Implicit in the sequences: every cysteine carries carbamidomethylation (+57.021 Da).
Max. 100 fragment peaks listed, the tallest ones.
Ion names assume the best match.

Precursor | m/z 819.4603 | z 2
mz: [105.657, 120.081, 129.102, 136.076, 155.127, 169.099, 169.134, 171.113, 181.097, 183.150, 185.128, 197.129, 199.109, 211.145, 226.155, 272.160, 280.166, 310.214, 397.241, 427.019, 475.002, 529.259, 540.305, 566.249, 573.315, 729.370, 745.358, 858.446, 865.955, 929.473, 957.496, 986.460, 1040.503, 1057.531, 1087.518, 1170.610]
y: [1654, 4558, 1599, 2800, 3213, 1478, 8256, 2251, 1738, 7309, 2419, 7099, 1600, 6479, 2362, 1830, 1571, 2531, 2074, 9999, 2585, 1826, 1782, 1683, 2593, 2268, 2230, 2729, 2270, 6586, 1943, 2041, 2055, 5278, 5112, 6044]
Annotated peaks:
- 155.127: y(1)
- 573.315: y(5)
- 745.358: y(7)
- 858.446: y(8)
- 929.473: y(9)
- 1057.531: y(10)
- 1170.610: y(11)
- 171.113: b(2)
- 272.160: b(3)
- 1040.503: y(10)-NH3
- 310.214: internal PVL
- 120.081: imm(F)
Call: LGTPVLQALGDGDFVK(+8.01)
Conf.: 90%
Lower-ranked matches: none
Modified residues: a heavy SILAC label on K16 | Formula: C68[13C]6H120N16[15N]2O23 | Explained intensity: 34% | Bonds covered: 9 of 15 | Protein: Phosphoenolpyruvate carboxykinase [GTP], mitochondrial (PCK2, Q16822) | Position in protein: 194-209 | Order not shown by the fragments: L1-G2, P4-V5, G10-D11, G12-V15

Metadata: Conditions of this sample: organism: Homo sapiens; hepatitis C virus; strain: Huh7.5; material: cell lysate streptavidin pull-down; extract: biotinylated proteins, streptavidin enrichment, in-gel trypsin digest. For digestion, trypsin was used. Instrument and fragmentation method: Q Exactive, HCD.